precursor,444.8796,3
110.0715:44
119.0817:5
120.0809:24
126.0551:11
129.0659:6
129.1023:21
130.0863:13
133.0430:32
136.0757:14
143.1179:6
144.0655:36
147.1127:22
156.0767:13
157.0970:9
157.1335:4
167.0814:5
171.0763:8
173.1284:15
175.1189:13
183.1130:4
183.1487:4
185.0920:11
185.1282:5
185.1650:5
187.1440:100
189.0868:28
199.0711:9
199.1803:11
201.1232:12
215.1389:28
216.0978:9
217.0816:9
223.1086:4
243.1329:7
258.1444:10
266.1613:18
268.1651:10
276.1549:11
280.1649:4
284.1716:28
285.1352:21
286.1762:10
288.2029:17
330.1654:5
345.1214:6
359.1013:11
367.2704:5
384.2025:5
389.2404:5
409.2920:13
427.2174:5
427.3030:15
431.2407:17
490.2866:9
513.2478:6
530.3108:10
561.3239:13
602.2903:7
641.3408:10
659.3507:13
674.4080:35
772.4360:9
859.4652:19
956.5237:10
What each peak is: 147.11 -> y1, 284.17 -> y2, 431.24 -> y3, 530.31 -> y4, 659.35 -> y5, 772.44 -> y6, 859.47 -> y7, 956.52 -> y8, 217.08 -> b2, 129.10 -> y1-H2O, 130.09 -> y1-NH3, 266.16 -> y2-H2O, 641.34 -> y5-H2O, 199.07 -> b2-H2O, 359.10 -> b3-H2O, 189.09 -> a2, 330.17 -> int(SLE), 345.12 -> int(C[Carbamidomethyl]PS), 384.20 -> int(VFH), 427.22 -> int(PSLE), 513.25 -> int(EVFH), 110.07 -> immonium H, 120.08 -> immonium F, 133.04 -> immonium C(cam)
Possible sequences: {"DTC[Carbamidomethyl]PSLEVFHK": "confident, 99%"}
Precursor error: -0.8 ppm
Explained intensity: 41%
Cleavages seen: 9 of 10
From protein: Nucleolar protein 6 (LOC118273966, A0A9R0EEG6)
Organism: Spodoptera frugiperda

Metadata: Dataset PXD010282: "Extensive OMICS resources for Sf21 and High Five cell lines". The study's record names Spodoptera frugiperda and Trichoplusia ni. The sample: strain: Sf21; material: cells; extract: tryptic peptides, high pH reversed-phase prefractionated; method: MaxQuant Andromeda peak list, HCD FTMS. Protein cleavage by trypsin. These are deconvoluted peaks, so an ion of higher charge, the precursor included, can appear at its 1+ m/z.